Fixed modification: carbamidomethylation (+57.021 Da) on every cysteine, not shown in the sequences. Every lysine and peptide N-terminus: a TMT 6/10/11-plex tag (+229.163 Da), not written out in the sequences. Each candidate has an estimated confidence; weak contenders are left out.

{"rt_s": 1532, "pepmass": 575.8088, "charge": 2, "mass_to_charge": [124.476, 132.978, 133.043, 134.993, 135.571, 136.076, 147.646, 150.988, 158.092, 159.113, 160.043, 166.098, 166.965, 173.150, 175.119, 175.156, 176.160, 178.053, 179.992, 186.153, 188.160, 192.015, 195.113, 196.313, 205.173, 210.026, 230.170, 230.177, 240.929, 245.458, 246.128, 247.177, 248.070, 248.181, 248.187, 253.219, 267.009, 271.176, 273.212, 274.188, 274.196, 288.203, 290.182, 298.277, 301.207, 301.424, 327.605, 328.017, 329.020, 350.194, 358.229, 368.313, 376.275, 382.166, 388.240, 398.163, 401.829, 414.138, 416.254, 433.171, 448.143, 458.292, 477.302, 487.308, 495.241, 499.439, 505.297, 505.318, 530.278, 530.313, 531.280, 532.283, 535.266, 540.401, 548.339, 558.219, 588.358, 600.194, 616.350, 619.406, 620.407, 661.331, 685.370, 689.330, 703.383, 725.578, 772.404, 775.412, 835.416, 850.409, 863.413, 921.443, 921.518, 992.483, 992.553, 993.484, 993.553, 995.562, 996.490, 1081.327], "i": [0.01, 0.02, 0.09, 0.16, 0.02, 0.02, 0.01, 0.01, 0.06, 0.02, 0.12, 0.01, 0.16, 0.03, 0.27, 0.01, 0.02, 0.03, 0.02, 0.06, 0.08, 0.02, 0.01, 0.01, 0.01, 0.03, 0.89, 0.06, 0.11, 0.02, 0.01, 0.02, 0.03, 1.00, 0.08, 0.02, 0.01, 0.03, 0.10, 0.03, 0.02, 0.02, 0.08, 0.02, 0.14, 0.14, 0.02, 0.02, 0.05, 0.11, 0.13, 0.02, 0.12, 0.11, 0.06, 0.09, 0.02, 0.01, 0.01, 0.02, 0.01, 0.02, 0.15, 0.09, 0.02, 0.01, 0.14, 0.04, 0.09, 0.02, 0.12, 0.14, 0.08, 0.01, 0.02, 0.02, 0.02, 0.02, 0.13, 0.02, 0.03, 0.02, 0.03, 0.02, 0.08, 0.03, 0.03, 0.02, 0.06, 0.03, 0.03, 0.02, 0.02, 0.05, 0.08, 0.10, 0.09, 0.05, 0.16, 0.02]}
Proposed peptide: ASVESCIR, 99%
PTMs: only the fixed ones; Formula: C44[13C]4H84N13[15N]O16S; Error: +1.3 ppm; Cleavages seen: 7 of 7; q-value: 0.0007; Observed mass: 1149.603 Da
Ion assignments: 133.043 immonium C(cam); 158.092 y1-NH3+; 175.119 y1+; 230.170 tag ion; 271.176 y2-NH3+; 273.212 a1+; 288.203 y2+; 301.207 b1+; 388.240 b2+; 487.308 b3+; 535.266 y4+; 588.358 a4+; 616.350 b4+; 685.370 b5-H2O+; 703.383 b5+; 835.416 a6+; 850.409 y7+; 863.413 b6+

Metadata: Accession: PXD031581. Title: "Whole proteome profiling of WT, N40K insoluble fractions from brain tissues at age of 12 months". The sample was taken from Mus musculus. Sample conditions: run type: fraction series; material: hippocampus; time: 12 months of age; extract: RIPA-insoluble fraction (8 M urea, 2% SDS); tmt mix: wild type and N40K transgenic; fraction: 30. The proteins were cleaved with trypsin. Mass spectrometer: Q Exactive HF. Fragmentation method: HCD.